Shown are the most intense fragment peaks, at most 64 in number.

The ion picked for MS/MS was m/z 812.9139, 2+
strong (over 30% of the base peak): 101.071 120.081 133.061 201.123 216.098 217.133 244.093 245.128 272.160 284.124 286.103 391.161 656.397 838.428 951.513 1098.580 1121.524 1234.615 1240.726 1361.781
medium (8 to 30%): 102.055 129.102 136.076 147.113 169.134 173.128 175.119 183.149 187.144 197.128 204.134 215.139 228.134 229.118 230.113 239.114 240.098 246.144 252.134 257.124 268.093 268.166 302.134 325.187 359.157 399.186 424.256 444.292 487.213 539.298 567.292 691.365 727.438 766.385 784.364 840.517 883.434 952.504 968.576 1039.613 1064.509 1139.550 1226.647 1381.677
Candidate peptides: {"[Acetyl]-ENIQFIFSTAIDGK": "55%", "[Acetyl]-ENIQFIFSTALDGK": "30%"}
Observed mass: 1623.813 Da
Peak identities, assuming the first:
Imm-Q: 101.071
Imm-E: 102.055
Imm-F: 120.081
y1-H2O: 129.102
y1: 147.113
y2: 204.134
b2-H2O: 268.093
b2: 286.103
y3-NH3: 302.134
b3: 399.186
y7: 691.365
y8: 838.428
y9: 951.513
y10: 1098.580
y11: 1226.647

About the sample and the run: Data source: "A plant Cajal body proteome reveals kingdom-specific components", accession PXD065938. The origin of the sample is Nicotiana benthamiana. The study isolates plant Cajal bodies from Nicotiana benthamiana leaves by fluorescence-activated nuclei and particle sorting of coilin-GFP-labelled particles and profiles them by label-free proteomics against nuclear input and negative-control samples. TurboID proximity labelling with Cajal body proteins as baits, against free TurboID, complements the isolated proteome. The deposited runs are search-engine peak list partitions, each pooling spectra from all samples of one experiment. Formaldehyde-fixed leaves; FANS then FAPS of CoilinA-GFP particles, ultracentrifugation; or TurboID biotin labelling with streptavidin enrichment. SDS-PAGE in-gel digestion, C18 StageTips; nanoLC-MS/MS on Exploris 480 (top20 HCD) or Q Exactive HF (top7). Sample details: material: leaf nuclear fractions and isolated Cajal bodies; extract: fluorescence-activated sorted nuclei and particles, crosslink reversed; method: label-free, Orbitrap Exploris 480, top20 HCD; pooled peak list. Protease used: trypsin. Fragments with a clear isotope pattern were recalculated as singly charged ions.